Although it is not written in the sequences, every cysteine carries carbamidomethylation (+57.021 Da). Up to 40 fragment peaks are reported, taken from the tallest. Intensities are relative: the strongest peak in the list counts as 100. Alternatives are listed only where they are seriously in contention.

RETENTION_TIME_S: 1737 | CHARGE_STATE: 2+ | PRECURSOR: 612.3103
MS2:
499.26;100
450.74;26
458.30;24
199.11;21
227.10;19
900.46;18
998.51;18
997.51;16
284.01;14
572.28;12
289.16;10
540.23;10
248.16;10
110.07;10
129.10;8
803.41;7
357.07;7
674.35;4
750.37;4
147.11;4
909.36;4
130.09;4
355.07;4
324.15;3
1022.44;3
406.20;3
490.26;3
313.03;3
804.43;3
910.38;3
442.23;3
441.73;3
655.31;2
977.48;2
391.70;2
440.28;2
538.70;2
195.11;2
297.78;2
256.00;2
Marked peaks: y1 +K = 147.11; y2 +T = 248.16; y4 +PL = 458.30; y7 +ESE = 803.41; y8 +P = 900.46; y8++ = 450.74; y9 +P = 997.51; y9++ = 499.26; b2 +PE = 227.10; b3 +P = 324.15; y1-H2O = 129.10; y1-NH3 = 130.09; y4-H2O = 440.28; y8-H2O++ = 441.73; y9-H2O++ = 490.26; a2 = 199.11; internal PP = 195.11; internal PPESE = 540.23; y8-H2O++ 13C = 442.23; y9 13C = 998.51
Top candidate: PEPPESEPLTK
ID confidence: secure, 99%
Other possibilities: none close
PTMs: none; Calculated monoisotopic mass: 1222.6081 Da; Backbone bonds with an ion: 6 of 10; Order not shown by the fragments: P1-E2, E5-E7, P8-L9

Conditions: The sample originates from Homo sapiens. The spectra were recorded with HCD fragmentation.